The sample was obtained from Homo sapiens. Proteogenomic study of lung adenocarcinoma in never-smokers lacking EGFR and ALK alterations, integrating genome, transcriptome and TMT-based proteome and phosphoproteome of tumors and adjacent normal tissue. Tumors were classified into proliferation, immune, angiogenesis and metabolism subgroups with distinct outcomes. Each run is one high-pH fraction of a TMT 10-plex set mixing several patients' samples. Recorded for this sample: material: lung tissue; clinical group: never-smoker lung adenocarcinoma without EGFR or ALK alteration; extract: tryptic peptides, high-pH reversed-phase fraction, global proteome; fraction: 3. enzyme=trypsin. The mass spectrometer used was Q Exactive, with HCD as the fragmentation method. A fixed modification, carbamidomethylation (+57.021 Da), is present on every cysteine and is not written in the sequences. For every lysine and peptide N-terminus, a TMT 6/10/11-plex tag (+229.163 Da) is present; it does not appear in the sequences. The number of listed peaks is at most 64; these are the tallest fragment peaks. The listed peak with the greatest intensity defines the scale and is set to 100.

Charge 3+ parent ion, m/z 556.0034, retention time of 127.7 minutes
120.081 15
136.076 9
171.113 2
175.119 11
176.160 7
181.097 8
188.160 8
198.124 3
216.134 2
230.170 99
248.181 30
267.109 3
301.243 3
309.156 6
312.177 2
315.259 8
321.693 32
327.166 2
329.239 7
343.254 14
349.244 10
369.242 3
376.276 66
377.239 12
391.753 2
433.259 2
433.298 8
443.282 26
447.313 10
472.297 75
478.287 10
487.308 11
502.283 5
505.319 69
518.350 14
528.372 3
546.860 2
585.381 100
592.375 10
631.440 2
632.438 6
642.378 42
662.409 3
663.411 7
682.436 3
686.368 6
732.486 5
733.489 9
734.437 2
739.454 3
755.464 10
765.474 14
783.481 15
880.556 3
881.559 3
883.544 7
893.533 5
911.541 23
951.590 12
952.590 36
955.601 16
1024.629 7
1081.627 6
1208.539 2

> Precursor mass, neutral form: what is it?
Take the m/z, subtract 1.00728, multiply what remains by 3, and you get 1664.988 Da.

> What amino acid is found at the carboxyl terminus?
Lysine, i.e. K.

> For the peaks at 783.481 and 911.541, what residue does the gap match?
The observed gap, 128.060, agrees with the residue mass of glutamine (Q), 128.059.

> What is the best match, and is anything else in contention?
IELPTQLHEK
Reliability: very high, 99%

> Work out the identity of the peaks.
376.276 is y1, 505.319 is y2, 642.378 is y3, 321.693 is y3^2, 755.464 is y4, 1081.627 is y7, 343.254 is b1, 472.297 is b2, 585.381 is b3, 682.436 is b4, 783.481 is b5, 911.541 is b6, 1024.629 is b7, 487.308 is y2-H2O, 433.259 is y5-H2O^2, 765.474 is b5-H2O, 893.533 is b6-H2O, 315.259 is a1, 883.544 is a6, 267.109 is int HE, 309.156 is int PTQ-H2O, 327.166 is int PTQ, 230.170 is cleaved tag

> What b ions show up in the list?
b1, b2, b3, b4, b5, b6 and b7.